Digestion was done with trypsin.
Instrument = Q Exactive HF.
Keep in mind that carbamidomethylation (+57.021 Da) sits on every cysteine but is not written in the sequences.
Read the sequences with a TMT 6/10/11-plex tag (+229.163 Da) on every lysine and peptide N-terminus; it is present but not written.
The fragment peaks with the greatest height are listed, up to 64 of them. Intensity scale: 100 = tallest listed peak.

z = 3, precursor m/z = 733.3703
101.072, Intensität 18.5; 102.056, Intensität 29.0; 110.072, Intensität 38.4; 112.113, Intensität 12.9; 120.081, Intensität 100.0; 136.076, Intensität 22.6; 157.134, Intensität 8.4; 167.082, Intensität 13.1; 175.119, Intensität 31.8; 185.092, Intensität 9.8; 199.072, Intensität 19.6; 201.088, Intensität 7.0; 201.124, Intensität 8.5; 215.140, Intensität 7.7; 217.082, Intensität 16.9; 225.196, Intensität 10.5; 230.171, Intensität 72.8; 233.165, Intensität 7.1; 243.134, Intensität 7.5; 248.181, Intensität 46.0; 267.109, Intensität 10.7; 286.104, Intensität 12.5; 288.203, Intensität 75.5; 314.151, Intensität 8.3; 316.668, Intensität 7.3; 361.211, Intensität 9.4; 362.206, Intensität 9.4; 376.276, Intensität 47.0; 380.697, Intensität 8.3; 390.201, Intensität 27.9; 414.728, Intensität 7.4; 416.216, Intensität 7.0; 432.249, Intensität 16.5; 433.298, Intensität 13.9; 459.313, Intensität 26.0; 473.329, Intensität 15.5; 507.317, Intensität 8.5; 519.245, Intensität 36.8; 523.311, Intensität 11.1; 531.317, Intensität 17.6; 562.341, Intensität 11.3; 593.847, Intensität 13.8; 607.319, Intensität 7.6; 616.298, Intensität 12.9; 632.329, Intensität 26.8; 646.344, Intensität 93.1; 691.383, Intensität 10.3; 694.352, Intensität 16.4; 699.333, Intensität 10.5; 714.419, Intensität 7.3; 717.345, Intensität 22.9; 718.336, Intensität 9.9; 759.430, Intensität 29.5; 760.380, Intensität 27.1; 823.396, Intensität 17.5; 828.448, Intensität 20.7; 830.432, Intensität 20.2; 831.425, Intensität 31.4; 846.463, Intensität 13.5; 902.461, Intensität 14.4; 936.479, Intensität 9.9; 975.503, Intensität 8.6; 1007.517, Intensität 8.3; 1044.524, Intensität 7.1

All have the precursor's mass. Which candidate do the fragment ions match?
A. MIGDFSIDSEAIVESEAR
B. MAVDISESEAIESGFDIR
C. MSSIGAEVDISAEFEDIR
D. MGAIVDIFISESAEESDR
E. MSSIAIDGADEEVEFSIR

B, namely MAVDISESEAIESGFDIR.

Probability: 0.99
Assigned peaks: y1 at 175.119, y2 at 288.203, y5 at 607.319, y6 at 694.352, y7 at 823.396, y8 at 936.479, y9 at 1007.517, b1 at 361.211, b2 at 432.249, b3 at 531.317, b4 at 646.344, b5 at 759.430, b6 at 846.463, b7 at 975.503, b6-H2O at 828.448, b8-H2O at 1044.524, E immonium at 102.056, F immonium at 120.081, whole tag at 230.171